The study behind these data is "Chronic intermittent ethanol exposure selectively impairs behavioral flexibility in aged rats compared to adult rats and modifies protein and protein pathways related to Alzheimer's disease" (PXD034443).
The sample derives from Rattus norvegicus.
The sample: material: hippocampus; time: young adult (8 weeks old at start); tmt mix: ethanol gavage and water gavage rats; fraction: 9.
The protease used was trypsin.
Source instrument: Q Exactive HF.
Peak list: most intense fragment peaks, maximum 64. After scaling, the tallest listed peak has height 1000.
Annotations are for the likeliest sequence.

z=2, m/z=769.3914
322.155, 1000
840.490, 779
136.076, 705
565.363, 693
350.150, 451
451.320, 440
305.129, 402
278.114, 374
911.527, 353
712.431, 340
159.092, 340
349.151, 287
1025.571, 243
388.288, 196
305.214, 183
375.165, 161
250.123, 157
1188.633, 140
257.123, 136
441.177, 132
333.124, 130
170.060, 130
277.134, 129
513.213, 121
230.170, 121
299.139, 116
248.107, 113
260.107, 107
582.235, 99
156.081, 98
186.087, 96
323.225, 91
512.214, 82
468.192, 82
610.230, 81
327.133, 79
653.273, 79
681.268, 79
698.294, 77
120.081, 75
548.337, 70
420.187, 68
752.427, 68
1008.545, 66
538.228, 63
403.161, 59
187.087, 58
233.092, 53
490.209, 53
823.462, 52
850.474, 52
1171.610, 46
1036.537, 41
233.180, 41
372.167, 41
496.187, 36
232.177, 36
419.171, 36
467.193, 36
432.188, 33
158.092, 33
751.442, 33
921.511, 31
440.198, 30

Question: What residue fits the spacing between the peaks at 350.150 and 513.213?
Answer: The separation is 163.063, consistent with tyrosine (Y) at residue mass 163.063.

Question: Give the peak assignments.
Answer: 120.081 [imm(F)] | 136.076 [imm(Y)] | 158.092 [internal NA-CO] | 159.092 [imm(W)] | 186.087 [internal NA] | 257.123 [internal NAA] | 278.114 [internal YN] | 299.139 [internal YY-CO] | 305.214 [intact tag] | 322.155 [a2] | 327.133 [internal YY] | 349.151 [internal YNA] | 350.150 [b2] | 420.187 [internal YNAA] | 441.177 [internal YYN] | 451.320 [y1] | 512.214 [internal YYNA] | 513.213 [b3] | 548.337 [y2-NH3] | 565.363 [y2] | 610.230 [b4-NH3] | 681.268 [b5-NH3] | 698.294 [b5] | 712.431 [y3] | 751.442 [y4-H2O] | 752.427 [y4-NH3] | 823.462 [y5-NH3] | 840.490 [y5] | 911.527 [y6] | 1008.545 [y7-NH3] | 1025.571 [y7] | 1171.610 [y8-NH3] | 1188.633 [y8]

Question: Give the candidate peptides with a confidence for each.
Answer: WYYNAAGFNK(+304.21) (prob. 0.99)

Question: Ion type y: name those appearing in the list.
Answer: y1, y2, y3, y5, y6, y7 and y8.

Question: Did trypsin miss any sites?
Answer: No, none.